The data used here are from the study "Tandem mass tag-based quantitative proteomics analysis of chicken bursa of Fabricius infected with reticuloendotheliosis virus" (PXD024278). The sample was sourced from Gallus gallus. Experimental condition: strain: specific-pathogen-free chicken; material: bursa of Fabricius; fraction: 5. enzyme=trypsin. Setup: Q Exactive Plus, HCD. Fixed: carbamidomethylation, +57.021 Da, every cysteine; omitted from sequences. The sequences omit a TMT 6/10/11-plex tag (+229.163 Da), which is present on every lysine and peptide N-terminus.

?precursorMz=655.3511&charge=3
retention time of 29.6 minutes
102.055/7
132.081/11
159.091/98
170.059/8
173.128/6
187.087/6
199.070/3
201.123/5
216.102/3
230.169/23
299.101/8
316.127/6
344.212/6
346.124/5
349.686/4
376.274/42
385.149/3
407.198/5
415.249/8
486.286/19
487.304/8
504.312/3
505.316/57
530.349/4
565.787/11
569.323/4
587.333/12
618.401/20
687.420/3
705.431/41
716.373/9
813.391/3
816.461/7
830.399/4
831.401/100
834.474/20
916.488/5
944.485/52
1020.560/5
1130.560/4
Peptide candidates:
#1 NAATEDLWESLEK - secure
PTMs: only the fixed ones
Intensity explained: 89%
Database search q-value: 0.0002
Taxon: Gallus gallus
Assignments:
102.055/7 [imm(E)]
132.081/11 [unknown]
159.091/98 [imm(W)]
170.059/8 [unknown]
173.128/6 [int(SL-CO)]
187.087/6 [unknown]
199.070/3 [unknown]
201.123/5 [int(SL)]
216.102/3 [unknown]
230.169/23 [tag ion]
299.101/8 [unknown]
316.127/6 [int(WE)]
344.212/6 [b1]
346.124/5 [int(TED)]
349.686/4 [unknown]
376.274/42 [y1]
385.149/3 [unknown]
407.198/5 [unknown]
415.249/8 [b2]
486.286/19 [b3]
487.304/8 [y2-H2O]
504.312/3 [unknown]
505.316/57 [y2]
530.349/4 [unknown]
565.787/11 [unknown]
569.323/4 [b4-H2O]
587.333/12 [b4]
618.401/20 [y3]
687.420/3 [y4-H2O]
705.431/41 [y4]
716.373/9 [b5]
813.391/3 [b6-H2O]
816.461/7 [y5-H2O]
830.399/4 [unknown]
831.401/100 [b6]
834.474/20 [y5]
916.488/5 [a7]
944.485/52 [b7]
1020.560/5 [y6]
1130.560/4 [b8]